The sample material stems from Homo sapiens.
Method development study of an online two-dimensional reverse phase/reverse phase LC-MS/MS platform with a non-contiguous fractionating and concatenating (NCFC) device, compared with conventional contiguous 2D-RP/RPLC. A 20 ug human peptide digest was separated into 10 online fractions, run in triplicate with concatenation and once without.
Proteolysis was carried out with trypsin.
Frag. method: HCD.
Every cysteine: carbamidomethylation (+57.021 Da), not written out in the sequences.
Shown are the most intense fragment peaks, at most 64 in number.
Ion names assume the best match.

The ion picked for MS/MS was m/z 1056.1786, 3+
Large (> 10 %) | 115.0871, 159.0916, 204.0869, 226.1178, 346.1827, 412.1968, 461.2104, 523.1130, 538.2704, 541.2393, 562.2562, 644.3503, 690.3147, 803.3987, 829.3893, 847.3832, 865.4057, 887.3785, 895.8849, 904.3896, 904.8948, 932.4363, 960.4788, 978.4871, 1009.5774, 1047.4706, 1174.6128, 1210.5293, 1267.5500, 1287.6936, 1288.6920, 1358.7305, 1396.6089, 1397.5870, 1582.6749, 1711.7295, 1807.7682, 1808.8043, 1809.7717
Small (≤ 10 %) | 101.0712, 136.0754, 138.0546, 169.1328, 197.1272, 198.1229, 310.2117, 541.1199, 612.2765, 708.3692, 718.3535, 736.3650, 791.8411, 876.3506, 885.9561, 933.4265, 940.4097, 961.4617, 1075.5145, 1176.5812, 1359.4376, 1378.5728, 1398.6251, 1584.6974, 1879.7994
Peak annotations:
- y3 +GNR, 346.1827
- y4 +D, 461.2104
- y5 +T, 562.2562
- y6 +Q, 690.3147
- y7 +L, 803.3987
- y8 +E, 932.4363
- y9 +D, 1047.4706
- y10 +Y, 1210.5293
- y11 +G, 1267.5500
- y12 +E, 1396.6089
- y13 +W, 1582.6749
- y13 2+, 791.8411
- y15 +PQ, 1807.7682
- y15 2+, 904.3896
- b7, 736.3650
- b8 +E, 865.4057
- b9 +L, 978.4871
- b10 2+ +P, 538.2704
- b11 +V, 1174.6128
- b12 +L, 1287.6936
- b12 2+, 644.3503
- b13 +A, 1358.7305
- y12-H2O, 1378.5728
- y15-NH3 2+, 895.8849
- b7-H2O, 718.3535
- b8-H2O, 847.3832
- b9-H2O, 960.4788
- a7, 708.3692
- internal PV-CO, 169.1328
- internal PV, 197.1272
- internal PQ-CO, 198.1229
- internal PQ, 226.1178
- internal LPV, 310.2117
- internal PQW, 412.1968
- internal PQWE, 541.2393
- Imm-Q, 101.0712
- Imm-Y, 136.0754
- Imm-W, 159.0916
- y15 2+ isotope, 904.8948
- b12 isotope, 1288.6920
Candidate sequences:
- ELDALGHELPVLAPQWEGYDELQTDGNR with an M+1 precursor (0.90)
Monoisotopic mass: 3164.5051 Da
Matched intensity: 79%
Bond coverage: 18 of 27
From protein: BH3-interacting domain death agonist (BID, P55957)
Protein's organism: Homo sapiens